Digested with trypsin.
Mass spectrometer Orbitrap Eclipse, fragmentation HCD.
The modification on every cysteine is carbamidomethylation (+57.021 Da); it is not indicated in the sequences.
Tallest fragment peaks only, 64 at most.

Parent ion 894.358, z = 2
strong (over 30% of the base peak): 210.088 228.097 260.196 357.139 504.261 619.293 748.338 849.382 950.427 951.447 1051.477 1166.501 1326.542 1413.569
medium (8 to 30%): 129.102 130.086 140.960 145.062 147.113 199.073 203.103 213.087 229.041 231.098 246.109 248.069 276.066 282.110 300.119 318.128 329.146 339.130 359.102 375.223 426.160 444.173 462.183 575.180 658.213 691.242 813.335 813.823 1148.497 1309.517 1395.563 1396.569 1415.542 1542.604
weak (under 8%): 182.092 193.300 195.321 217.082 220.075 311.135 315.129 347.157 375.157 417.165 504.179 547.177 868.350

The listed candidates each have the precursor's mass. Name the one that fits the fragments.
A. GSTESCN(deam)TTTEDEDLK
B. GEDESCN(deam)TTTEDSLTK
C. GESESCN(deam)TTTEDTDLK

The peptide is GSTESCN(deam)TTTEDEDLK (A). The matched b and y ions number 17 for A, 1 for B and 3 for C.

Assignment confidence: very high, 99%
Marked peaks:
mz,ion
147.113,y1
260.196,y2
375.223,y3
504.261,y4
619.293,y5
748.338,y6
849.382,y7
950.427,y8
1051.477,y9
1166.501,y10
1326.542,y11
1413.569,y12
1542.604,y13
145.062,b2
246.109,b3
375.157,b4
462.183,b5
129.102,y1-H2O
130.086,y1-NH3
1148.497,y10-H2O
1309.517,y11-NH3
1395.563,y12-H2O
1396.569,y12-NH3
813.335,y14-H2O++
813.823,y14-NH3++
228.097,b3-H2O
357.139,b4-H2O
444.173,b5-H2O
347.157,a4
199.073,internal ES-H2O
203.103,internal TT
213.087,internal TE-H2O
217.082,internal ES
220.075,internal SC-CO
231.098,internal TE
248.069,internal SC
276.066,internal CN(deam)
300.119,internal STE-H2O
318.128,internal STE